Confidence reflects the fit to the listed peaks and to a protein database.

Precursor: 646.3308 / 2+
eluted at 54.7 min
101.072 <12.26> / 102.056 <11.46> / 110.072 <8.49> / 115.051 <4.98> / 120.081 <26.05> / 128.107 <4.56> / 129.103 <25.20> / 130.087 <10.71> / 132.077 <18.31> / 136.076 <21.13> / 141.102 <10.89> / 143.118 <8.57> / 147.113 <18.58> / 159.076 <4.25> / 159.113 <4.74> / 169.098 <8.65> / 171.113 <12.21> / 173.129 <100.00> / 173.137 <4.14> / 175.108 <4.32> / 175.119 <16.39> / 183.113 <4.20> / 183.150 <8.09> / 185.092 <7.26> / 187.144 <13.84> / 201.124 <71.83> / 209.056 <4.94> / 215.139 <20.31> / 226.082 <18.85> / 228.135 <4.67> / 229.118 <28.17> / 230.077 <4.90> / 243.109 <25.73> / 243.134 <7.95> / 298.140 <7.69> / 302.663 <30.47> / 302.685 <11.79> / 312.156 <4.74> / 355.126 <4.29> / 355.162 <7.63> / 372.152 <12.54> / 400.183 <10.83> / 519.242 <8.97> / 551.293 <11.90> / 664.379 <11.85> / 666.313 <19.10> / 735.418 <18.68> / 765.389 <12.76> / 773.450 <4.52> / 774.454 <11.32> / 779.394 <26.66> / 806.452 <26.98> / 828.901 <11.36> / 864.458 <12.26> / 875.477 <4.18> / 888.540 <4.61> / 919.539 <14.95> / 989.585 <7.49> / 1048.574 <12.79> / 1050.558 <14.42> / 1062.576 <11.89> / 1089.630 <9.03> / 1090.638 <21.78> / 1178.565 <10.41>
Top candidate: IGNDILFNEEK, almost certain
PTMs: none | Precursor error: +1.1 ppm | Intensity explained: 20% | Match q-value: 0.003 | Neutral mass: 1290.647 Da | Order not shown by the fragments: N3-D4, N8-E10
Labelled peaks:
imm. E	102.056
imm. F	120.081
y1-H2O	129.103
y1-NH3	130.087
a2	143.118
y1	147.113
b2	171.113
b4	400.183
y4	519.242
y5	666.313
y6	779.394
y10	1178.565

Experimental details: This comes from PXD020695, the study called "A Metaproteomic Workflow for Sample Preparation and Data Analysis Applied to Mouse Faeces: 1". The sample: organism: mouse gut metagenome; material: faeces. Cleavage enzyme: trypsin. MS/MS on Q Exactive HF, fragmentation by HCD.